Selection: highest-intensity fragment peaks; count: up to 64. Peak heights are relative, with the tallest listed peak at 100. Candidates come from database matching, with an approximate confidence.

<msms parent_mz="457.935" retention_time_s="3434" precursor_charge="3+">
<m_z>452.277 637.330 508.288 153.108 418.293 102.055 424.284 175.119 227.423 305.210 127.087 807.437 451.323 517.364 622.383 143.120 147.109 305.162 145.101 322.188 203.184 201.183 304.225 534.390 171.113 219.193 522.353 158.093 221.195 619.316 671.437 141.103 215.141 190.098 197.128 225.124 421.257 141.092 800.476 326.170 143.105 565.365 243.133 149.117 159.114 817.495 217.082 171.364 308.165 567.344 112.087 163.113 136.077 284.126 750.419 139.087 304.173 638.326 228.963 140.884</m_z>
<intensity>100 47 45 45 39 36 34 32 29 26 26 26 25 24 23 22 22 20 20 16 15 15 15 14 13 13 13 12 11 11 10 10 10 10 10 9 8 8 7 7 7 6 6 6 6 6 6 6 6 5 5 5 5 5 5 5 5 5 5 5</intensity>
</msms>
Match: (itraq8)-FIGLESVFR - 0.99
Formula: C58[13C]7H102N15[15N]O16
Calculated mass: 1370.7865 Da
Matched intensity: 46%
Order not fixed by the main ion series: none
Peak annotations: 102.055: imm E; 112.087: imm R-NH3; 158.093: y1-NH3+; 175.119: y1+; 305.162: y2-NH3+; 305.210: tag ion; 322.188: y2+; 421.257: y3+; 424.284: a1+; 452.277: b1+; 508.288: y4+; 565.365: b2+; 619.316: y5-H2O+; 622.383: b3+; 637.330: y5+; 750.419: y6+; 807.437: y7+

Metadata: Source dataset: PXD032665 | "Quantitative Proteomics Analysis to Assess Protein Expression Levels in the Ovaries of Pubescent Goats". Taxonomy: Capra hircus. Conditions of this sample: strain: Anhui white goat; material: ovary; itraq mix: prepubertal and pubertal ovaries. Digest: trypsin. MS used: Q Exactive HF.